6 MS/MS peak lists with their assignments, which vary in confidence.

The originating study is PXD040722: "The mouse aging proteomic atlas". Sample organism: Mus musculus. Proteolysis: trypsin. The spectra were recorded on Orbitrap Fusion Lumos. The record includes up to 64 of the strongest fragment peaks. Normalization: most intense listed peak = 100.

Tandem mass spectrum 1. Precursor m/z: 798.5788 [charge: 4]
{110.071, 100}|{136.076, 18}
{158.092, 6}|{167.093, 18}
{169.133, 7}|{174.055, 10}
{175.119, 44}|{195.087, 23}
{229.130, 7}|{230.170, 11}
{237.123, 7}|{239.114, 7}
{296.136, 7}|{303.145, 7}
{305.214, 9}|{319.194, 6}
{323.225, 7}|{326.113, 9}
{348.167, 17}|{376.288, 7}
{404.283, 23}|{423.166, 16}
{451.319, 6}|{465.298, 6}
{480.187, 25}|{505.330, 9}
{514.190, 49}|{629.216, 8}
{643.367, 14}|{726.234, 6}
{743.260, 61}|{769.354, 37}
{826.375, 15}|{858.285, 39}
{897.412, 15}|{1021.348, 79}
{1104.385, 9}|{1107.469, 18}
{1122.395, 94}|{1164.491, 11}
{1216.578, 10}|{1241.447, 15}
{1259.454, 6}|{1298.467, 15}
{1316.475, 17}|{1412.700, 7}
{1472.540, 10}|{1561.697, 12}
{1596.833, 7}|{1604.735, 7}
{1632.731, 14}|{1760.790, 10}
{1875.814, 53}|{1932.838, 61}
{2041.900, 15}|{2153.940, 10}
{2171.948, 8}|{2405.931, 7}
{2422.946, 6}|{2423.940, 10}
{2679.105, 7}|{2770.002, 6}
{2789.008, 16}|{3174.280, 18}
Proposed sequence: [+304.2071]-VTC[+45.9877]DGAYRPVC[+45.9877]AQDGHTYDNDC[+45.9877]W[+3.9949]R
Conf.: about even, 40%
Next best: none of these - about even, 60%
Ions assigned: 110.071 H immonium; 136.076 Y immonium; 158.092 y1-NH3; 167.093 internal-GH-CO; 175.119 y1; 195.087 internal-GH; 239.114 internal-HT; 296.136 internal-GHT; 305.214 intact tag; 348.167 y2-NH3; 376.288 a1; 404.283 b1; 505.330 b2; 514.190 y3; 629.216 y4; 726.234 y5-NH3; 743.260 y5; 769.354 b4; 826.375 b5; 858.285 y6; 897.412 b6; 1021.348 y7; 1104.385 y8-H2O; 1122.395 y8; 1216.578 b8; 1241.447 y9-H2O; 1259.454 y9; 1298.467 y10-H2O; 1316.475 y10; 1412.700 b10; 1561.697 b11; 1604.735 a12; 1632.731 b12; 1760.790 b13; 1875.814 b14; 1932.838 b15; 2405.931 y20-NH3; 2422.946 y20; 2423.940 y20 isotope; 2770.002 y23-H2O

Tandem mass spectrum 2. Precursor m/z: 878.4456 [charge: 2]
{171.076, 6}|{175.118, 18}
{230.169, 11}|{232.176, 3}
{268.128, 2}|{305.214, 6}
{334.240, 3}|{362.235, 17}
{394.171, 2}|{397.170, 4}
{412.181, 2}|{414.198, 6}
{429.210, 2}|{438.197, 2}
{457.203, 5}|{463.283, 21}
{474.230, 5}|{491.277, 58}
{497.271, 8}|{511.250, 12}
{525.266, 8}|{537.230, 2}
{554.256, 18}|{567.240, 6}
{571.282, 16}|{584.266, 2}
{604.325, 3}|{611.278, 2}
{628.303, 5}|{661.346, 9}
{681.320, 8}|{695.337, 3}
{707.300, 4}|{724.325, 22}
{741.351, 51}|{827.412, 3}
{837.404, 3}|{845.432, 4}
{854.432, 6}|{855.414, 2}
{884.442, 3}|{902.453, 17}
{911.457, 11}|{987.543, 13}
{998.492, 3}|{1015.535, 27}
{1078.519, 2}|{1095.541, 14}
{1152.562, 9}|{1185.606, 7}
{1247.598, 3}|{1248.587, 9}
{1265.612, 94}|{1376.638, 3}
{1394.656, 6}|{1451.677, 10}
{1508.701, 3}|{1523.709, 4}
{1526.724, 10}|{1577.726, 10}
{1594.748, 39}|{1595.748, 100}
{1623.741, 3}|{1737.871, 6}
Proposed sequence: (tmtpro)-GEP(ox)GPSGLP(ox)GPP(ox)GER
Conf.: more likely than not, 75%
Next best: none of these - less likely, 25%
Ions assigned: 171.076 internal-P(ox)G; 175.118 y1; 268.128 internal-P(ox)GP; 305.214 intact tag; 334.240 a1; 362.235 b1; 397.170 internal-EP(ox)GP; 412.181 internal-P(ox)GPSG; 438.197 internal-P(ox)GPP(ox)G; 457.203 y4-NH3; 463.283 a2; 474.230 y4; 491.277 b2; 525.266 internal-P(ox)GPSGL; 554.256 y5-NH3; 567.240 internal-P(ox)GPP(ox)GE; 571.282 y5; 604.325 b3; 611.278 y6-NH3; 628.303 y6; 661.346 b4; 724.325 y7-NH3; 741.351 y7; 827.412 b6-H2O; 837.404 y8-NH3; 845.432 b6; 854.432 y8; 884.442 b7-H2O; 902.453 b7; 911.457 y9; 987.543 a8; 998.492 y10; 1015.535 b8; 1078.519 y11-NH3; 1095.541 y11; 1152.562 y12; 1185.606 b10; 1247.598 y13-H2O; 1248.587 y13-NH3; 1265.612 y13; 1376.638 y14-H2O; 1394.656 y14

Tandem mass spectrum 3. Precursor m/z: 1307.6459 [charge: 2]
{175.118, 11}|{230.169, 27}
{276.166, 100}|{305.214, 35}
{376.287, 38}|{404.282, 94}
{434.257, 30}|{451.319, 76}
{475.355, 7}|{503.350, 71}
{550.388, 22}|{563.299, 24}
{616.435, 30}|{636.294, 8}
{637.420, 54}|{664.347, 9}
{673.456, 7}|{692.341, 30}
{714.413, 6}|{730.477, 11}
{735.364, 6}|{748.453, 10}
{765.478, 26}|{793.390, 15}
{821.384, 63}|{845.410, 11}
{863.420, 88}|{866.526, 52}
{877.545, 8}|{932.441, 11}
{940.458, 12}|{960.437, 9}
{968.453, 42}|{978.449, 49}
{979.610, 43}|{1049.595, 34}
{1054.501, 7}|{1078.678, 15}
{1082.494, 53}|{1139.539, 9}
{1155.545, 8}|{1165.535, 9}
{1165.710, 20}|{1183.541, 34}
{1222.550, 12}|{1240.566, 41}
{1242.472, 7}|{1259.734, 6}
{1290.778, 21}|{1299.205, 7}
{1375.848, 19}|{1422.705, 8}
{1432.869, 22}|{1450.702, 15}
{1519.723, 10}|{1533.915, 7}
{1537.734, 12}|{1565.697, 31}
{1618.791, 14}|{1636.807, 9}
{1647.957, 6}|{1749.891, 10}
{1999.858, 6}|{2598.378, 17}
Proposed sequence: [+304.2071]-VVIGGFGDPLIC[+45.9877]DN[+0.9840]QVSTGDTR
Conf.: highly likely, 90%
From protein: Agrin (Agrn, M0QWP1)
Ions assigned: 175.118 y1; 276.166 y2; 305.214 intact tag; 376.287 a1; 404.282 b1; 475.355 a2; 503.350 b2; 616.435 b3; 636.294 y6; 673.456 b4; 730.477 b5; 735.364 y7; 845.410 y8-H2O; 863.420 y8; 877.545 b6; 960.437 y9-H2O; 978.449 y9; 1049.595 b8; 1242.472 y11; 1259.734 b10; 1565.697 y14

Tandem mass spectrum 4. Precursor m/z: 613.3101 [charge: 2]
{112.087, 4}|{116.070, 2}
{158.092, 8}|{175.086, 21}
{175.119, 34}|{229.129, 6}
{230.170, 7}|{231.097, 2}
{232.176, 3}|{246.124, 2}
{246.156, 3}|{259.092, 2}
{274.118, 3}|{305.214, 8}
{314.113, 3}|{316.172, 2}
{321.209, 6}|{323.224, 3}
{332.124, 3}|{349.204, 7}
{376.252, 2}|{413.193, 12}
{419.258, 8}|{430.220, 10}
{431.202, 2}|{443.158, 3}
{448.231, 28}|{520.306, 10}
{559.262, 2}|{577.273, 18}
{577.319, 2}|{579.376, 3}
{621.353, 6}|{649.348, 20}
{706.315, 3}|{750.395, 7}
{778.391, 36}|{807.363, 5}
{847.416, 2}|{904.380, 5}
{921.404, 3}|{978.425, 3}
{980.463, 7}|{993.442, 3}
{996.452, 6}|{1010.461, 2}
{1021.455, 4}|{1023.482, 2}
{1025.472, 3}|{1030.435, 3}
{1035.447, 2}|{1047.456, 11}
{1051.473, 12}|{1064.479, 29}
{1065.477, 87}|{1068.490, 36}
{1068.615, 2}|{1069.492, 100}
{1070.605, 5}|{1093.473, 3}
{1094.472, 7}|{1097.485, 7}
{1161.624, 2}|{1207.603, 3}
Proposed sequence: (tmtpro)-NTEEW(ox)AR
Conf.: highly likely, 90%
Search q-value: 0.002; From protein: Lactotransferrin (Ltf, P08071)
Ions assigned: 112.087 R-NH3 immonium; 158.092 y1-NH3; 175.119 y1; 229.129 y2-NH3; 246.156 y2; 305.214 intact tag; 419.258 b1; 430.220 y3-H2O; 431.202 y3-NH3; 448.231 y3; 520.306 b2; 559.262 y4-H2O; 577.273 y4; 621.353 a3; 649.348 b3; 706.315 y5; 750.395 a4; 778.391 b4; 807.363 y6; 980.463 b5

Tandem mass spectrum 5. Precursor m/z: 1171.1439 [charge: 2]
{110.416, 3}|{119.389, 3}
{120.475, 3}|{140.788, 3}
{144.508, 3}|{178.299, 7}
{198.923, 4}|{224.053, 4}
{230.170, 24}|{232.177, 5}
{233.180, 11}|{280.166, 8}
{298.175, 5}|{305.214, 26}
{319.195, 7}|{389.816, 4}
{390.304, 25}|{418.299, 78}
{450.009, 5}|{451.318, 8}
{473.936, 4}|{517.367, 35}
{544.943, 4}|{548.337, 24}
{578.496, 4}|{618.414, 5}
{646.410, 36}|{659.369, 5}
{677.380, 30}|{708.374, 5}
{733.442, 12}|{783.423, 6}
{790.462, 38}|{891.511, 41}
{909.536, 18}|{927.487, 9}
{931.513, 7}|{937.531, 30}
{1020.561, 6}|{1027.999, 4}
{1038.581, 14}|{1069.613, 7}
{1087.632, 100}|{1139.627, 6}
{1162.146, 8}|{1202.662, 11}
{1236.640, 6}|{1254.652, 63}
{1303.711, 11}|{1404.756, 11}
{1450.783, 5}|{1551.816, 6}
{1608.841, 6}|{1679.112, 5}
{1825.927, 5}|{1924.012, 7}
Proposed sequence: (tmtpro)-LVESGFTTDPVTIEN(-nh3)K(tmtpro)
Conf.: more likely than not, 75%
Next best: none of these - less likely, 25%
Ions assigned: 280.166 internal-PVT-H2O; 298.175 internal-PVT; 305.214 intact tag; 390.304 a1; 418.299 b1; 451.318 y1; 517.367 b2; 548.337 y2; 618.414 a3; 646.410 b3; 659.369 y3-H2O; 677.380 y3; 733.442 b4; 790.462 b5; 891.511 y5; 909.536 a6; 937.531 b6; 1020.561 b7-H2O; 1038.581 b7; 1069.613 y7-H2O; 1087.632 y7; 1139.627 b8; 1162.146 p-H2O++; 1202.662 y8; 1236.640 b9-H2O; 1254.652 b9; 1303.711 y9; 1404.756 y10; 1450.783 b11; 1551.816 b12; 1608.841 y12

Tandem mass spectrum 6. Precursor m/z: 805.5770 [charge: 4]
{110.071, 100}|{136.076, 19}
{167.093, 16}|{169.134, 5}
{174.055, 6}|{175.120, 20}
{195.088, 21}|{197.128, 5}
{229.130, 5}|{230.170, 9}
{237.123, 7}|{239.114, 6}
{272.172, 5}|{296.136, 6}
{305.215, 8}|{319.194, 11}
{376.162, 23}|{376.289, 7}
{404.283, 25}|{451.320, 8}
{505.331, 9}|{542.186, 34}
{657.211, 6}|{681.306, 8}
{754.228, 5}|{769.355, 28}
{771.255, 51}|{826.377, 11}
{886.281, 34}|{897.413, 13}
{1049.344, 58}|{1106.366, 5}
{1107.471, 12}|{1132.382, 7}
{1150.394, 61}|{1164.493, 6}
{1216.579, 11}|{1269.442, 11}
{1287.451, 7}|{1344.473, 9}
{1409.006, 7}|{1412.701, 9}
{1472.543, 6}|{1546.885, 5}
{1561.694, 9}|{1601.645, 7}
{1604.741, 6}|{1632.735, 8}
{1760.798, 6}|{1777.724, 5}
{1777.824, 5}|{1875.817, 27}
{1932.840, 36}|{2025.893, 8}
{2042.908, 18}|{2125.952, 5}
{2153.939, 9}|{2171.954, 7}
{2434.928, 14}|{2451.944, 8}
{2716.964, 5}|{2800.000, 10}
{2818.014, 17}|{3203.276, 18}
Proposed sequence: [+304.2071]-VTC[+45.9877]DGAYRPVC[+45.9877]AQDGHTYDNDC[+45.9877]W[+31.9898]R
Conf.: about even, 40%
Next best: none of these - about even, 60%
Ions assigned: 110.071 H immonium; 136.076 Y immonium; 167.093 internal-GH-CO; 169.134 internal-PV-CO; 175.120 y1; 195.088 internal-GH; 197.128 internal-PV; 239.114 internal-HT; 296.136 internal-GHT; 305.215 intact tag; 376.162 y2-NH3; 376.289 a1; 404.283 b1; 505.331 b2; 542.186 y3; 657.211 y4; 754.228 y5-NH3; 769.355 b4; 771.255 y5; 826.377 b5; 886.281 y6; 897.413 b6; 1049.344 y7; 1132.382 y8-H2O; 1150.394 y8; 1216.579 b8; 1269.442 y9-H2O; 1287.451 y9; 1344.473 y10; 1412.701 b10; 1561.694 b11; 1604.741 a12; 1632.735 b12; 1760.798 b13; 1875.817 b14; 1932.840 b15; 2153.939 b17-NH3